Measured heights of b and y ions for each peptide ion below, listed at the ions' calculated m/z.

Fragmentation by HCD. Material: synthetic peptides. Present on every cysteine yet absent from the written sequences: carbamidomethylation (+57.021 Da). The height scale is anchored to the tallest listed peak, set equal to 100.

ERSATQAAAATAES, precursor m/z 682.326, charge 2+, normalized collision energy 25
peak 106.050 I=3 y1
peak 235.092 I=40 y2
peak 286.151 I=5 b2
peak 306.130 I=27 y3
peak 372.685 I=5 b7(2+)
peak 407.177 I=36 y4
peak 408.204 I=28 b8(2+)
peak 443.723 I=74 b9(2+)
peak 444.220 I=29 b4
peak 478.214 I=26 y5
peak 479.241 I=68 b10(2+)
peak 529.765 I=81 b11(2+)
peak 545.268 I=7 b5
peak 549.251 I=18 y6
peak 565.283 I=27 b12(2+)
peak 620.289 I=7 y7
peak 629.805 I=72 b13(2+)
peak 673.326 I=96 b6
peak 691.326 I=6 y8
peak 744.363 I=28 b7
peak 815.401 I=68 b8
peak 819.384 I=3 y9
peak 886.438 I=77 b9
peak 957.475 I=100 b10
peak 1058.522 I=58 b11
peak 1129.560 I=64 b12
peak 1258.602 I=2 b13

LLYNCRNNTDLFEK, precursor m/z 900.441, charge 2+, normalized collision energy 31
peak 147.113 I=43 y1
peak 227.175 I=30 b2
peak 276.155 I=51 y2
peak 390.239 I=4 b3
peak 423.224 I=62 y3
peak 524.753 I=1 b8(2+)
peak 536.308 I=66 y4
peak 575.277 I=2 b9(2+)
peak 632.791 I=61 b10(2+)
peak 651.335 I=9 y5
peak 664.312 I=1 b5
peak 689.333 I=13 b11(2+)
peak 705.825 I=9 y11(2+)
peak 752.383 I=6 y6
peak 762.867 I=4 b12(2+)
peak 787.357 I=31 y12(2+)
peak 820.413 I=7 b6
peak 827.388 I=5 b13(2+)
peak 843.899 I=15 y13(2+)
peak 866.425 I=4 y7
peak 934.456 I=5 b7
peak 980.468 I=5 y8
peak 1048.499 I=10 b8
peak 1136.569 I=4 y9
peak 1149.547 I=9 b9
peak 1264.574 I=100 b10
peak 1296.600 I=5 y10
peak 1377.658 I=33 b11
peak 1410.643 I=7 y11
peak 1524.726 I=26 b12
peak 1573.706 I=6 y12
peak 1653.769 I=18 b13

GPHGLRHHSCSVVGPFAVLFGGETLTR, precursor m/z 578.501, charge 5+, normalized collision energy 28
peak 155.081 I=3 b2
peak 175.119 I=5 y1
peak 245.653 I=1 y4(2+)
peak 276.167 I=11 y2
peak 367.196 I=1 y7(2+)
peak 389.251 I=10 y3
peak 409.525 I=5 b11(3+)
peak 440.730 I=17 y8(2+)
peak 442.548 I=3 b12(3+)
peak 490.298 I=27 y4
peak 494.577 I=30 b14(3+)
peak 497.272 I=4 y9(2+)
peak 526.928 I=25 b15(3+)
peak 575.951 I=25 b16(3+)
peak 599.630 I=43 b17(3+)
peak 613.783 I=12 b11(2+)
peak 619.341 I=10 y5
peak 632.653 I=6 b18(3+)
peak 663.318 I=25 b12(2+)
peak 670.348 I=3 b19(3+)
peak 676.362 I=34 y6
peak 712.852 I=31 b13(2+)
peak 732.896 I=2 y14(2+)
peak 733.384 I=100 y7
peak 741.363 I=81 b14(2+)
peak 863.423 I=49 b16(2+)
peak 880.452 I=67 y8
peak 898.942 I=70 b17(2+)
peak 948.476 I=24 b18(2+)
peak 993.536 I=14 y9
peak 1005.018 I=2 b19(2+)
peak 1092.605 I=2 y10

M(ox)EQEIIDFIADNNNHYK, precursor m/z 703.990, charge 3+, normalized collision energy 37
peak 147.113 I=16 y1
peak 277.085 I=34 b2
peak 310.176 I=24 y2
peak 395.186 I=4 y6(2+)
peak 405.144 I=41 b3
peak 447.235 I=41 y3
peak 452.699 I=6 y7(2+)
peak 488.218 I=9 y8(2+)
peak 534.186 I=71 b4
peak 544.760 I=4 y9(2+)
peak 561.278 I=16 y4
peak 647.271 I=51 b5
peak 675.321 I=15 y5
peak 675.807 I=3 y11(2+)
peak 760.355 I=9 b6
peak 789.364 I=38 y6
peak 875.382 I=21 b7
peak 904.391 I=41 y7
peak 975.428 I=100 y8
peak 1022.450 I=3 b8
peak 1088.512 I=22 y9
peak 1235.580 I=8 y10
peak 1350.607 I=10 y11
peak 1463.691 I=4 y12

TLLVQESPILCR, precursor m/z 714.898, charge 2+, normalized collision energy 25
peak 175.119 I=17 y1
peak 215.139 I=82 b2
peak 328.223 I=100 b3
peak 335.150 I=12 y2
peak 427.292 I=25 b4
peak 448.234 I=8 y3
peak 501.755 I=8 y8(2+)
peak 551.290 I=15 y9(2+)
peak 555.350 I=8 b5
peak 607.832 I=22 y10(2+)
peak 658.370 I=48 y5
peak 745.403 I=46 y6
peak 771.425 I=39 b7
peak 874.445 I=73 y7
peak 1002.504 I=100 y8
peak 1101.572 I=53 y9
peak 1214.656 I=19 y10

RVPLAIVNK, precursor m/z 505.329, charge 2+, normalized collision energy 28
peak 147.113 I=27 y1
peak 256.177 I=7 b2
peak 261.156 I=66 y2
peak 269.179 I=3 b5(2+)
peak 325.721 I=8 b6(2+)
peak 360.224 I=24 y3
peak 375.255 I=4 b7(2+)
peak 377.745 I=1 y7(2+)
peak 432.277 I=1 b8(2+)
peak 466.314 I=7 b4
peak 473.308 I=5 y4
peak 537.351 I=50 b5
peak 544.345 I=3 y5
peak 650.435 I=100 b6
peak 657.429 I=1 y6
peak 749.503 I=93 b7
peak 754.482 I=7 y7
peak 853.551 I=3 y8
peak 863.546 I=36 b8

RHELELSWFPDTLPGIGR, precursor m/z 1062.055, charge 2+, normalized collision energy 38
peak 175.119 I=34 y1
peak 232.140 I=9 y2
peak 294.167 I=4 b2
peak 402.246 I=7 y4
peak 423.210 I=12 b3
peak 499.299 I=40 y5
peak 536.294 I=3 b4
peak 612.383 I=3 y6
peak 665.337 I=18 b5
peak 713.430 I=100 y7
peak 865.453 I=11 b7
peak 925.510 I=19 y9
peak 1051.532 I=13 b8
peak 1072.579 I=13 y10
peak 1198.600 I=18 b9
peak 1345.690 I=10 y12
peak 1410.680 I=29 b11
peak 1458.774 I=8 y13
peak 1624.812 I=3 b13

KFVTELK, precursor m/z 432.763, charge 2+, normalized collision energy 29
peak 147.113 I=31 y1
peak 260.197 I=52 y2
peak 276.171 I=6 b2
peak 375.239 I=5 b3
peak 389.239 I=8 y3
peak 476.287 I=2 b4
peak 490.287 I=29 y4
peak 589.356 I=56 y5
peak 605.329 I=17 b5
peak 718.413 I=9 b6
peak 736.424 I=100 y6

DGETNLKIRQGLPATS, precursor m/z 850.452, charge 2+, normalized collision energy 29
peak 106.050 I=2 y1
peak 173.056 I=4 b2
peak 207.098 I=17 y2
peak 278.135 I=4 y3
peak 302.098 I=11 b3
peak 375.187 I=100 y4
peak 403.146 I=12 b4
peak 488.271 I=3 y5
peak 517.189 I=6 b5
peak 606.820 I=6 b11(2+)
peak 630.273 I=22 b6
peak 663.362 I=22 b12(2+)
peak 673.352 I=3 y7
peak 699.907 I=17 y13(2+)
peak 711.889 I=16 b13(2+)
peak 747.407 I=26 b14(2+)
peak 792.939 I=31 y15(2+)
peak 797.931 I=27 b15(2+)
peak 829.453 I=37 y8
peak 871.452 I=12 b8
peak 942.537 I=35 y9
peak 1027.553 I=6 b9
peak 1070.632 I=34 y10
peak 1183.716 I=14 y11
peak 1212.633 I=7 b11
peak 1325.717 I=51 b12

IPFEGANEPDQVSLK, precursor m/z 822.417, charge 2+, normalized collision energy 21
peak 147.113 I=7 y1
peak 211.144 I=9 b2
peak 260.197 I=5 y2
peak 347.229 I=17 y3
peak 358.213 I=9 b3
peak 446.297 I=5 y4
peak 487.255 I=17 b4
peak 544.277 I=3 b5
peak 574.356 I=14 y5
peak 615.314 I=9 b6
peak 643.815 I=2 y12(2+)
peak 717.349 I=19 y13(2+)
peak 729.357 I=7 b7
peak 765.875 I=100 y14(2+)
peak 786.436 I=35 y7
peak 858.399 I=25 b8
peak 915.478 I=9 y8
peak 1029.521 I=13 y9
peak 1070.479 I=10 b10
peak 1100.558 I=5 y10
peak 1157.580 I=17 y11
peak 1198.537 I=3 b11
peak 1286.622 I=8 y12
peak 1297.606 I=6 b12
peak 1384.638 I=2 b13
peak 1433.691 I=9 y13
peak 1497.722 I=4 b14

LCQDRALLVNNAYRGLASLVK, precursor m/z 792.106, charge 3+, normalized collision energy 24
peak 147.113 I=57 y1
peak 246.181 I=31 y2
peak 274.122 I=6 b2
peak 359.265 I=6 y3
peak 429.219 I=2 b7(2+)
peak 446.297 I=7 y4
peak 485.761 I=5 b8(2+)
peak 517.208 I=10 b4
peak 517.334 I=5 y5
peak 535.295 I=2 b9(2+)
peak 592.316 I=4 b10(2+)
peak 653.367 I=4 y12(2+)
peak 684.856 I=5 b12(2+)
peak 687.440 I=2 y7
peak 844.438 I=3 b14(2+)
peak 857.430 I=4 b7
peak 872.949 I=4 b15(2+)
peak 929.555 I=14 y17(2+)
peak 965.010 I=8 b17(2+)
peak 970.514 I=4 b8
peak 1008.526 I=33 b18(2+)
peak 1051.097 I=16 y19(2+)
peak 1065.068 I=72 b19(2+)
peak 1069.582 I=3 b9
peak 1114.602 I=100 b20(2+)

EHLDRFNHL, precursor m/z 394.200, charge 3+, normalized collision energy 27
peak 132.102 I=42 y1
peak 267.109 I=27 b2
peak 269.161 I=19 y2
peak 343.690 I=17 y5(2+)
peak 380.193 I=5 b3
peak 399.698 I=4 b6(2+)
peak 401.204 I=57 y6(2+)
peak 456.720 I=13 b7(2+)
peak 457.746 I=100 y7(2+)
peak 525.249 I=23 b8(2+)
peak 526.275 I=19 y8(2+)
peak 801.400 I=7 y6
peak 912.432 I=16 b7

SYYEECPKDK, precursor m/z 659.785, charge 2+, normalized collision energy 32
peak 147.113 I=6 y1
peak 251.103 I=46 b2
peak 262.140 I=14 y2
peak 388.684 I=1 y6(2+)
peak 390.235 I=5 y3
peak 414.166 I=11 b3
peak 453.205 I=3 y7(2+)
peak 487.287 I=53 y4
peak 534.737 I=47 y8(2+)
peak 543.209 I=4 b4
peak 616.269 I=9 y9(2+)
peak 647.318 I=31 y5
peak 672.251 I=3 b5
peak 776.361 I=45 y6
peak 832.282 I=1 b6
peak 905.403 I=64 y7
peak 1068.467 I=100 y8
peak 1172.456 I=4 b9
peak 1231.530 I=1 y9